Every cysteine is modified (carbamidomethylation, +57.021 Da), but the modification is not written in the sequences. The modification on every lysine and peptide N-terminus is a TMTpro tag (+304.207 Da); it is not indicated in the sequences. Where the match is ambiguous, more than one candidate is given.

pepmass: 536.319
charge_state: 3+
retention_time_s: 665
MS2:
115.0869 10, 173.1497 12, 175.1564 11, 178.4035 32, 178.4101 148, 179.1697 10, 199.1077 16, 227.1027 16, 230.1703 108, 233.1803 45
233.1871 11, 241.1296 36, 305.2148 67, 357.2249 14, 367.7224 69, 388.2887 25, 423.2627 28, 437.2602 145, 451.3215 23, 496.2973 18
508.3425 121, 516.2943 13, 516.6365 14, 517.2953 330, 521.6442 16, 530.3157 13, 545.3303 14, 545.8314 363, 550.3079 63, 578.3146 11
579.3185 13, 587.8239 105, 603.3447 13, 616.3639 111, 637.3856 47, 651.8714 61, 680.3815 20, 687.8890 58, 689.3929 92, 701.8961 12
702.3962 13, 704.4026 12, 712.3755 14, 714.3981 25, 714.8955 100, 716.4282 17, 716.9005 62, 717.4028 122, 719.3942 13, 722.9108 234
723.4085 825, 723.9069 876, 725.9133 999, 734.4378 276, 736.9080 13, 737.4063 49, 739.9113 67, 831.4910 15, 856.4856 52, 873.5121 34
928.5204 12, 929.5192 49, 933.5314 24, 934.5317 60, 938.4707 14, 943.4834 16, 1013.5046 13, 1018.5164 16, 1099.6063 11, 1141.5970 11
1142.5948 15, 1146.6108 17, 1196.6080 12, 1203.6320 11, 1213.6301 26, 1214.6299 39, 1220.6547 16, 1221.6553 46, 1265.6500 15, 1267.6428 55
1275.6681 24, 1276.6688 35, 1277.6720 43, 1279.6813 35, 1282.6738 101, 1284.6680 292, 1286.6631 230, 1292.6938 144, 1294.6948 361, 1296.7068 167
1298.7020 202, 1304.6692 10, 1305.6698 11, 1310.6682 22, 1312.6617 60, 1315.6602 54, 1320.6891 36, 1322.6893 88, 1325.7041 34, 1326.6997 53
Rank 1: PDVTRPEGK (prob. 0.99)
PTMs: only the fixed ones
Chemical formula: C58[13C]14H121N15[15N]4O21
Calculated mass: 1605.9336 Da
Explained intensity: 21%
Bonds covered: 7 of 8
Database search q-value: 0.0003
Protein match: Histone-binding protein RBBP4 (RBBP4, Q09028)
Precursor neutral mass: 1605.935 Da
Labelled peaks: 305.21 cleaved tag, 357.22 VTR internal, 367.72 y4²⁺, 437.26 b5²⁺, 451.32 y1, 496.30 y6²⁺, 508.34 y2, 517.30 b2, 530.32 p-H2O³⁺, 545.83 y7²⁺, 550.31 b7²⁺, 603.34 y8²⁺, 616.36 b3, 637.39 y3, 716.43 y4-H2O, 734.44 y4, 856.49 b5-NH3, 873.51 b5, 1099.61 b7

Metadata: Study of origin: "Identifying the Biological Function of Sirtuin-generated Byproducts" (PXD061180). The sample material stems from Homo sapiens. Experimental condition: strain: HCT116; material: cell lysate; extract: soluble fraction after 48-58 °C heat gradient; multiplexed treatments: water control, O-acetyl-ADP-ribose, ADP-ribose, nicotinamide, NAD, AMP (1 mM each). The protein sample was treated with trypsin for digestion. Instrument: Orbitrap Fusion Lumos, HCD.